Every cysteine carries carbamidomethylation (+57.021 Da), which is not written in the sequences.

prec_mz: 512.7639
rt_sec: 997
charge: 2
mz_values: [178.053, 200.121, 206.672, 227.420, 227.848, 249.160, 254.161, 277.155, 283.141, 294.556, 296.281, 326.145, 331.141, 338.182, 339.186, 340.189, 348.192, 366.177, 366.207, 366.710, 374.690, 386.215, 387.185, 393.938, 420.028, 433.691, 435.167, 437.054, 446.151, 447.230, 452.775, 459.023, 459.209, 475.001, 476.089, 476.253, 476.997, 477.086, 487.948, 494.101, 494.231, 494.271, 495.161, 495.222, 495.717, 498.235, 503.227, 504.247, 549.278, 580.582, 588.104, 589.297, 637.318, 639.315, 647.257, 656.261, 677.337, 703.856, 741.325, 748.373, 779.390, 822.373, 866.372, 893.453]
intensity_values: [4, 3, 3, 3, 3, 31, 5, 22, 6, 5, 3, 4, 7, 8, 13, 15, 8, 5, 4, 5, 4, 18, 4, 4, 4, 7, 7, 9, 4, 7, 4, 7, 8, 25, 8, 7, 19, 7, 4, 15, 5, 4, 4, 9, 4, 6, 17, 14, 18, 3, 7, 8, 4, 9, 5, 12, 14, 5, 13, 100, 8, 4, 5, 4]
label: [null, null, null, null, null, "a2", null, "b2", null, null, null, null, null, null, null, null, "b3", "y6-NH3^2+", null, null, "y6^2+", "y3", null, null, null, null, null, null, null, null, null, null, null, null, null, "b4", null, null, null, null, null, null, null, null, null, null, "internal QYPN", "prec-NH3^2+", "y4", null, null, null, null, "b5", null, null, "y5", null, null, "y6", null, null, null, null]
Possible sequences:
1. YIAQYPNR	fairly confident
Chemical formula: C47H69N13O13
Error: -0.5 ppm
Intensity explained: 44%
Bonds covered: 4 of 7
Termini: one end was not made by the enzyme

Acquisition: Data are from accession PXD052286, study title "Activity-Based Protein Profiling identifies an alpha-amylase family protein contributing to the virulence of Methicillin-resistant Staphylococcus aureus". The sample was taken from Staphylococcus aureus. The sample: strain: USA300 JE2; material: cells; medium: tryptic soy agar with 100 mM MgCl2; time: 24 h growth; extract: streptavidin enrichment of probe-labelled proteins. The enzyme used for digestion was trypsin. Data were collected with CID fragmentation on LTQ Orbitrap.